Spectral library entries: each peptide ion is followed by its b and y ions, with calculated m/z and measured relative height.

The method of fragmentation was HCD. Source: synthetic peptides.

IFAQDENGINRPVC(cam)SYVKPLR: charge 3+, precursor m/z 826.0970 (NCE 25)
175.119 | 3 = y_1
261.160 | 61 = b_2
332.197 | 22 = b_3
385.256 | 6 = y_3
460.255 | 7 = b_4
511.776 | 3 = y_8++
513.351 | 3 = y_4
575.282 | 8 = b_5
609.837 | 4 = y_10++
612.419 | 4 = y_5
629.812 | 4 = b_11++
687.887 | 8 = y_11++
704.325 | 4 = b_6
727.873 | 3 = b_13++
744.909 | 23 = y_12++
775.482 | 2 = y_6
801.451 | 6 = y_13++
807.888 | 2 = b_14++
829.962 | 29 = y_14++
862.515 | 3 = y_7
886.983 | 28 = y_15++
951.504 | 26 = y_16++
1009.018 | 49 = y_17++
1022.545 | 3 = y_8
1073.047 | 41 = y_18++
1108.566 | 100 = y_19++
1182.100 | 13 = y_20++
1218.666 | 4 = y_10
1258.617 | 2 = b_11

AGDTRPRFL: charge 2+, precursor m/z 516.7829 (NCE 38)
129.066 | 12 = b_2
132.102 | 5 = y_1
244.093 | 8 = b_3
266.666 | 1 = y_4++
279.170 | 4 = y_2
344.716 | 2 = y_5++
345.140 | 2 = b_4
377.701 | 11 = b_7++
395.240 | 100 = y_6++
435.271 | 1 = y_3
451.236 | 2 = b_8++
452.754 | 2 = y_7++
481.264 | 1 = y_8++
501.242 | 8 = b_5
532.324 | 49 = y_4
901.464 | 1 = b_8

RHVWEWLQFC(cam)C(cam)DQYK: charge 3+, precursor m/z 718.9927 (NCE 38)
147.113 | 23 = y_1
290.161 | 9 = b_4++
294.167 | 13 = b_2
310.176 | 11 = y_2
354.682 | 19 = b_5++
393.236 | 26 = b_3
437.165 | 3 = y_6++
438.235 | 10 = y_3
447.722 | 11 = b_6++
504.264 | 7 = b_7++
553.262 | 16 = y_4
579.315 | 22 = b_4
708.358 | 100 = b_5
713.292 | 17 = y_5
873.323 | 19 = y_6
894.437 | 41 = b_6
1007.521 | 13 = b_7
1020.391 | 22 = y_7
1135.580 | 9 = b_8
1148.450 | 8 = y_8

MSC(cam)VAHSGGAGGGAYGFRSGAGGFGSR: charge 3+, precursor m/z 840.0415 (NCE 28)
175.119 | 8 = y_1
219.080 | 4 = b_2
379.110 | 24 = b_3
478.179 | 13 = b_4
549.216 | 11 = b_5
659.818 | 3 = y_13++
686.275 | 23 = b_6
708.342 | 4 = y_8
752.358 | 4 = y_16++
773.307 | 19 = b_7
780.869 | 15 = y_17++
795.374 | 6 = y_9
816.387 | 9 = y_18++
844.898 | 12 = y_19++
873.409 | 68 = y_20++
916.925 | 100 = y_21++
958.387 | 5 = b_10
985.454 | 67 = y_22++
1020.973 | 44 = y_23++
1070.507 | 4 = y_24++

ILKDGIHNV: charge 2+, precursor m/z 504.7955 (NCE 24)
118.086 | 1 = y_1
227.175 | 37 = b_2
232.129 | 20 = y_2
355.270 | 3 = b_3
369.188 | 16 = y_3
389.235 | 8 = b_7++
391.711 | 76 = y_7++
446.256 | 42 = b_8++
448.253 | 49 = y_8++
470.297 | 8 = b_4
527.319 | 2 = b_5
539.294 | 12 = y_5
640.403 | 7 = b_6
654.321 | 40 = y_6
777.462 | 24 = b_7
782.416 | 100 = y_7
891.505 | 1 = b_8
895.500 | 19 = y_8

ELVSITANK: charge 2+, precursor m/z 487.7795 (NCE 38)
147.113 | 27 = y_1
243.134 | 54 = b_2
261.156 | 94 = y_2
317.182 | 3 = y_6++
332.193 | 53 = y_3
433.241 | 100 = y_4
546.325 | 29 = y_5
633.357 | 98 = y_6
732.425 | 29 = y_7

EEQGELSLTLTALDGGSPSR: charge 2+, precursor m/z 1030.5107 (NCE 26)
175.119 | 4 = y_1
259.092 | 7 = b_2
359.204 | 26 = y_3
387.151 | 9 = b_3
444.173 | 9 = b_4
446.236 | 10 = y_4
503.257 | 6 = y_5
560.279 | 49 = y_6
573.215 | 21 = b_5
675.306 | 34 = y_7
686.299 | 16 = b_6
773.331 | 10 = b_7
788.390 | 34 = y_8
859.427 | 50 = y_9
886.415 | 7 = b_8
901.468 | 5 = y_18++
960.474 | 86 = y_10
987.463 | 9 = b_9
1073.559 | 54 = y_11
1100.547 | 4 = b_10
1174.606 | 100 = y_12
1201.595 | 3 = b_11
1287.690 | 42 = y_13
1374.722 | 83 = y_14
1487.806 | 37 = y_15
1616.849 | 5 = y_16
1673.870 | 13 = y_17

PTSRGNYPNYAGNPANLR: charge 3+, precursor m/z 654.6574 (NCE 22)
175.119 | 4 = y_1
199.108 | 2 = b_2
285.672 | 21 = y_5++
288.203 | 3 = y_2
342.693 | 5 = y_6++
371.204 | 2 = y_7++
388.688 | 9 = b_7++
402.246 | 4 = y_3
406.722 | 5 = y_8++
437.214 | 15 = b_8++
473.283 | 4 = y_4
488.254 | 9 = y_9++
494.236 | 57 = b_9++
570.336 | 82 = y_5
575.767 | 71 = b_10++
593.802 | 36 = y_11++
611.286 | 70 = b_11++
613.305 | 5 = b_6
639.797 | 19 = b_12++
675.333 | 6 = y_12++
684.379 | 18 = y_6
696.818 | 45 = b_13++
741.400 | 100 = y_7
745.345 | 2 = b_14++
776.369 | 37 = b_7
812.437 | 55 = y_8
882.432 | 6 = y_16++
894.427 | 3 = b_17++
932.956 | 5 = y_17++
975.501 | 14 = y_9
987.464 | 15 = b_9
1089.544 | 5 = y_10
1150.528 | 4 = b_10
1186.596 | 2 = y_11
1278.586 | 2 = b_12
1392.629 | 3 = b_13

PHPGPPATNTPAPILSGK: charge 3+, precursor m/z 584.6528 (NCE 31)
147.113 | 6 = y_1
204.134 | 4 = y_2
235.119 | 72 = b_2
243.627 | 5 = b_5++
291.166 | 8 = y_3
292.153 | 6 = b_6++
307.697 | 10 = y_6++
327.672 | 5 = b_7++
332.172 | 1 = b_3
378.195 | 5 = b_8++
389.193 | 8 = b_4
391.742 | 28 = y_8++
404.250 | 10 = y_4
435.217 | 14 = b_9++
442.266 | 7 = y_9++
485.741 | 12 = b_10++
486.246 | 10 = b_5
534.267 | 1 = b_11++
569.786 | 4 = b_12++
614.387 | 46 = y_6
618.312 | 2 = b_13++
654.336 | 18 = b_7
682.383 | 3 = y_14++
685.424 | 12 = y_7
755.383 | 10 = b_8
759.420 | 7 = y_16++
782.477 | 100 = y_8
869.426 | 16 = b_9
883.525 | 11 = y_9
970.474 | 9 = b_10
997.568 | 5 = y_10